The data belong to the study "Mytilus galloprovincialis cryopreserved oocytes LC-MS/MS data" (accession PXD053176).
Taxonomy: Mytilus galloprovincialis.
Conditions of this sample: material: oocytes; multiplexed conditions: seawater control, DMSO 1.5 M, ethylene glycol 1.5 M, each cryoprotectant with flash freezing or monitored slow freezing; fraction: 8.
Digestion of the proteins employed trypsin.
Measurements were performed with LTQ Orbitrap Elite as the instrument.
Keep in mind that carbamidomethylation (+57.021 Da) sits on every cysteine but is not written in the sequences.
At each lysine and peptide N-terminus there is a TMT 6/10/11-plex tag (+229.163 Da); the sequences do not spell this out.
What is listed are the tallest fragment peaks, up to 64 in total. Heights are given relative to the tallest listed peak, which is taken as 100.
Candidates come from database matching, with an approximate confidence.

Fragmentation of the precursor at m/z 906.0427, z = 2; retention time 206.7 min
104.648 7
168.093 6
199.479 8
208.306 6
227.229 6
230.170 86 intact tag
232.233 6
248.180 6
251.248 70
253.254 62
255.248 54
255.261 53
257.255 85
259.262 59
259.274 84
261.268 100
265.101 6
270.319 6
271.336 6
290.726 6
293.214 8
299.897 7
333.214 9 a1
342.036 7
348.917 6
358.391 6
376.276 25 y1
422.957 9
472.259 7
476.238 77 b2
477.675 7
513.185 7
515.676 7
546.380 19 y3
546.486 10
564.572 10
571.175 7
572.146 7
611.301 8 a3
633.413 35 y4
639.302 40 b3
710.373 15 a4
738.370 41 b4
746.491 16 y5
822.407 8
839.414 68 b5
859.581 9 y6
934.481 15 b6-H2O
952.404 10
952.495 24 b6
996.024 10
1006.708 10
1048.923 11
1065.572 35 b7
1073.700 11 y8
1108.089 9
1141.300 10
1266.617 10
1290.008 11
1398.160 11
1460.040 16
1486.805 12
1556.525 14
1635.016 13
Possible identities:
1. MDYVTILLSGIK 0.99
Molecular formula: C78[13C]8H145N15[15N]2O22S
Monoisotopic mass: 1810.0680 Da
Precursor mass error: +1.6 ppm
Matched intensity: 37%
Taxon: Mytilus galloprovincialis
Order taken from the database: M1-D2, G10-I11